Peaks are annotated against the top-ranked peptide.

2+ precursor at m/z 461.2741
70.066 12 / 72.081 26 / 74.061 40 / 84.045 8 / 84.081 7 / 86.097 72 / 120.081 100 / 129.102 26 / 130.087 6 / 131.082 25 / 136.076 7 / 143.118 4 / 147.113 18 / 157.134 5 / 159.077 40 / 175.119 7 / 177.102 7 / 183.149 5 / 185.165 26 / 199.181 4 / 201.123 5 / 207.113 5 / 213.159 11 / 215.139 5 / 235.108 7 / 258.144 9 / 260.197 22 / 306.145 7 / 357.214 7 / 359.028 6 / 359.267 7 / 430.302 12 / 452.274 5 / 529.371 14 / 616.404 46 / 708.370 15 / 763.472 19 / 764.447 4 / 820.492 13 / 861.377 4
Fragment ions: y1 (147.113), y2 (260.197), y3 (359.267), y4 (430.302), y5 (529.371), y6 (616.404), y7 (763.472), y8 (820.492), b2 (159.077), b3 (306.145), y1-H2O (129.102), y1-NH3 (130.087), a1 (74.061), a2 (131.082), prec-H2O 2+ (452.274), int. VL-CO (185.165), int. FS-CO (207.113), int. VL (213.159), int. FS (235.108), int. SVA (258.144), int. SVAV (357.214), Imm-V (72.081), Imm-K-NH3 (84.081), Imm-L/I (86.097), Imm-F (120.081)
First choice: TGFSVAVLK (near certain, 99%)
Modifications: none | Formula: C43H72N10O12 | Theoretical neutral mass: 920.5331 Da | Precursor mass error: +0.6 ppm | Backbone bonds with an ion: 8 of 8 | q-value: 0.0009 | Source protein: Indole glucosinolate O-methyltransferase 5 (IGMT5, Q9SRD4) | Protein's organism: Arabidopsis thaliana | Precursor neutral mass: 920.534 Da | Order taken from the database: none

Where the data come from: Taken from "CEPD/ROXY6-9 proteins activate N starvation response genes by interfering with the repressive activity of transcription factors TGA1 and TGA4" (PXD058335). The specimen is from Arabidopsis thaliana. Recorded for this sample: strain: Col-0; material: root; treatment: biotin 150 µM, 1 h; extract: streptavidin pull-down of biotinylated proteins. Enzyme: trypsin. Measured on Q Exactive HF. Where isotope peaks gave a fragment's charge, it was converted to its singly charged m/z.